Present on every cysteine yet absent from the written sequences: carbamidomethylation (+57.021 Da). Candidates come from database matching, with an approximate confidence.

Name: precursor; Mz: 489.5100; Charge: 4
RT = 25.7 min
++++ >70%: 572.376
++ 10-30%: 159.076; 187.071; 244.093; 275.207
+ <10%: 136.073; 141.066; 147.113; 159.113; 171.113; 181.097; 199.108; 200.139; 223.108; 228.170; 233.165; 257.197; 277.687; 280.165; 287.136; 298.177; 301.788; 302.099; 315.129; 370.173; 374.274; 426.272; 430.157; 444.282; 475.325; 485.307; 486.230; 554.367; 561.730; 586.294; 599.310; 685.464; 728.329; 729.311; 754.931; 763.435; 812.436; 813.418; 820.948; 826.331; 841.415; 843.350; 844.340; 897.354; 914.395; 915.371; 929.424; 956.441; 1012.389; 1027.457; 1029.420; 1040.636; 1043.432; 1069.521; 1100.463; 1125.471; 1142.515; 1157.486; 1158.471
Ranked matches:
1. GADADGNADKGANLLPTVKK: 99%
Species: Sordaria macrospora
Stretches of unproven order: G1-D3, G6-K10, G11-A12
Identified fragments:
m/z 147.113: y1
m/z 275.207: y2
m/z 374.274: y3
m/z 475.325: y4
m/z 159.113: y4^3+
m/z 572.376: y5
m/z 685.464: y6
m/z 1040.636: y10
m/z 763.435: y15^2+
m/z 820.948: y16^2+
m/z 244.093: b3
m/z 315.129: b4
m/z 430.157: b5
m/z 915.371: b10
m/z 1043.432: b12
m/z 1157.486: b13
m/z 257.197: y2-H2O
m/z 554.367: y5-H2O
m/z 277.687: y5-H2O^2+
m/z 754.931: y15-NH3^2+
m/z 812.436: y16-NH3^2+
m/z 897.354: b10-H2O
m/z 287.136: a4
m/z 159.076: internal-AD-CO
m/z 171.113: internal-PT-CO
m/z 181.097: internal-PT-H2O
m/z 187.071: internal-AD
m/z 199.108: internal-PT
m/z 228.170: internal-VK
m/z 280.165: internal-PTV-H2O
m/z 298.177: internal-PTV
m/z 302.099: internal-DAD
m/z 426.272: internal-PTVK

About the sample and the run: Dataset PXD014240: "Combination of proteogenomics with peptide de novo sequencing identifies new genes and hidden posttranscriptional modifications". Sample organism: Sordaria macrospora. Sample details: strain: R19027 (wild type); genotype: wild type; genome: PRJNA391581; material: mycelium; time: 7 days; medium: BMM liquid medium; method: trypsin digestion, pH 8. The digesting enzyme was trypsin.